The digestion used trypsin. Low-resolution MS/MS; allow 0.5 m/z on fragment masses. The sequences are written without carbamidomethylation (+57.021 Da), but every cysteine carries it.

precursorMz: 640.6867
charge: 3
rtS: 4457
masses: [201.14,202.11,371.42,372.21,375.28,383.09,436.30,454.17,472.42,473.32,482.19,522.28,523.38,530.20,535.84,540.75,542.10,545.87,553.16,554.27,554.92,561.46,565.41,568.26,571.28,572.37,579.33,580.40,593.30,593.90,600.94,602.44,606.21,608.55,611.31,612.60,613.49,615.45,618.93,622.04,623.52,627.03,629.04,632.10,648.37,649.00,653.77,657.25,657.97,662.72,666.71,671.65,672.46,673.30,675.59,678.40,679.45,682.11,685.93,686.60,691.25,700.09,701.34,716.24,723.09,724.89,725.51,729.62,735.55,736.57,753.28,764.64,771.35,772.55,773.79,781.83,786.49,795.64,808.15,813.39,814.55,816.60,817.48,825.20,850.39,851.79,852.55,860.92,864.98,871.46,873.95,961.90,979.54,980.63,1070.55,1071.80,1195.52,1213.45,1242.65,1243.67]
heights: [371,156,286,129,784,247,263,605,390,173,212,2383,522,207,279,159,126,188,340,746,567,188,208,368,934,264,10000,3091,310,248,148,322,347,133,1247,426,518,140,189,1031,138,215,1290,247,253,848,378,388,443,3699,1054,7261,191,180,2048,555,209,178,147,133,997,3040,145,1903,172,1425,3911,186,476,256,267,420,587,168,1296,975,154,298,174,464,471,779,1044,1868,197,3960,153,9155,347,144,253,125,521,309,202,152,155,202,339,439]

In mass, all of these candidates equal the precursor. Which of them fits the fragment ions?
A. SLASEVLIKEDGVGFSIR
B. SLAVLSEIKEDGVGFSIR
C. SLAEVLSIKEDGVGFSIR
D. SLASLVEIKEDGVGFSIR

Answer D: SLASLVEIKEDGVGFSIR.

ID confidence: 0.99
Annotation: b2 at 201.14, y3 at 375.28, b5-18 at 454.17, b5 at 472.42, y4 at 522.28, y4 iso1 at 523.38, b10^2+ at 535.84, b6 at 571.28, b6 iso1 at 572.37, y5 at 579.33, y5 iso1 at 580.40, b11^2+ at 593.30, y11^2+ at 611.31, b12^2+ at 622.04, b13-18^2+ or b13-17^2+ at 662.72, y12-18^2+ or y12-17^2+ at 666.71, b13^2+ at 671.65, y12^2+ at 675.59, y6 at 678.40, y6 iso1 at 679.45, b14-18^2+ or b14-17^2+ at 691.25, b14^2+ at 700.09, y13-18^2+ or y13-17^2+ at 716.24, y13^2+ at 724.89, y7 at 735.55, y7 iso1 at 736.57, b15^2+ at 773.79, y14^2+ at 781.83, b8 at 813.39, y15^2+ at 825.20, y16^2+ at 860.92, y9 at 979.54, y9 iso1 at 980.63, b10 at 1070.55, b12 at 1242.65